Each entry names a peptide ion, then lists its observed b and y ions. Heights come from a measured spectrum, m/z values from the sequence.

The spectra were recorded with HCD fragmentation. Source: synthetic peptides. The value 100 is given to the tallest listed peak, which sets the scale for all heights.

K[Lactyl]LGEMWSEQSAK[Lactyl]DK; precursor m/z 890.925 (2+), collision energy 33
147.11  100 "y1" | 262.14  24 "y2" |
314.21  54 "b2" | 371.23  77 "b3" |
462.26  80 "y3" | 500.27  22 "b4" |
620.32  50 "y5" | 964.46  80 "y8" |
1150.54  37 "y9" | 1281.58  33 "y10"

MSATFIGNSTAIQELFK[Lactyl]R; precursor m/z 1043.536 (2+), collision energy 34
175.12  100 "y1" | 219.08  13 "b2" |
290.12  10 "b3" | 375.24  12 "y2" |
391.16  18 "b4" | 522.30  24 "y3" |
538.23  9 "b5" | 635.39  15 "y4" |
764.43  9 "y5" | 892.49  25 "y6" |
1005.57  13 "y7" | 1076.61  13 "y8" |
1264.69  18 "y10" | 1322.64  22 "b13" |
1435.75  61 "y12" | 1548.84  19 "y13"

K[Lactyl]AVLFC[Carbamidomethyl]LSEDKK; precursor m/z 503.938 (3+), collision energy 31
138.11  2 "y2^2+" | 147.11  39 "y1" |
272.16  40 "b2" | 303.66  10 "y5^2+" |
316.19  7 "b5^2+" | 371.23  81 "b3" |
390.23  23 "y3" | 484.31  65 "b4" |
519.28  25 "y4" | 606.31  100 "y5" |
631.38  34 "b5" | 719.39  72 "y6" |
1309.68  1 "y11"

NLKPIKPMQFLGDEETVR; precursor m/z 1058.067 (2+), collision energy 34
175.12  24 "y1" | 228.13  19 "b2" |
356.23  4 "b3" | 375.24  4 "y3" |
453.28  6 "b4" | 504.28  3 "y4" |
566.37  9 "b5" | 633.32  27 "y5" |
694.46  4 "b6" | 711.34  3 "y12^2+" |
775.39  11 "y13^2+" | 805.37  6 "y7" |
880.46  9 "y15^2+" | 918.45  9 "y8" |
944.50  8 "y16^2+" | 1065.52  10 "y9" |
1193.58  6 "y10" | 1324.62  5 "y11" |
1421.67  100 "y12" | 1549.77  15 "y13" |
1662.85  4 "y14" | 1759.90  52 "y15"